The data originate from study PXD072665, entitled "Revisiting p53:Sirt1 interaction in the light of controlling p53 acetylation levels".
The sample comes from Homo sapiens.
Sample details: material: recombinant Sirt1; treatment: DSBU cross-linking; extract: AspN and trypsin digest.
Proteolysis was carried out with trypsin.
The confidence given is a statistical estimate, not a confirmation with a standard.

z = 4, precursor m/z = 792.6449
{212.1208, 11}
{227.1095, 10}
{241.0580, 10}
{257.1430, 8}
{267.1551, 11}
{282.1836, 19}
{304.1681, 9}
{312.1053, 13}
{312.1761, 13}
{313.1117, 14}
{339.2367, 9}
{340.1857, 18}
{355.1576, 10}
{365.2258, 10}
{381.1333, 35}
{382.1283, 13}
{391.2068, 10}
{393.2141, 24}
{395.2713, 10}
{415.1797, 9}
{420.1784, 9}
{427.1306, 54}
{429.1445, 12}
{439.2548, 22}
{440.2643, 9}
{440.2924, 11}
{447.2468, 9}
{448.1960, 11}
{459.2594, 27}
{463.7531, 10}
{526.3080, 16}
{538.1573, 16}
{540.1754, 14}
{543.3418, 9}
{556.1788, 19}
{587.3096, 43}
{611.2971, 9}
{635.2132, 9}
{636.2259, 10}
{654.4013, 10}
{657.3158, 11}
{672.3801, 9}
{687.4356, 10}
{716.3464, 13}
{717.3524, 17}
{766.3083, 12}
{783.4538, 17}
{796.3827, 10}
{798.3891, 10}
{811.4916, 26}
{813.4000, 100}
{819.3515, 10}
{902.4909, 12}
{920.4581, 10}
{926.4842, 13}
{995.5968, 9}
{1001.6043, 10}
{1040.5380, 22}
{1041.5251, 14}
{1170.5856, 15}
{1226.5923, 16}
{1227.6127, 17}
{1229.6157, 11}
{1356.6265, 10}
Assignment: C(+39.99)PADEPLAIMKPEIVFFGENLPEQFHR
Assignment confidence: low
Other possibilities: none
Fragment matches: PLA internal 282.1836, b3 312.1053, y2 312.1761, EPL internal 340.1857, b4 427.1306, PEIV internal 439.2548, y7^2 463.7531, PLAIM internal 526.3080, b5-18 538.1573, b5 556.1788, y4 587.3096, b6-18 635.2132, PLAIMK internal 654.4013, y5 716.3464, b7 766.3083, y6-17 796.3827, y6 813.4000, y7 926.4842, y8 1040.5380, y10 1226.5923, y11-17 1356.6265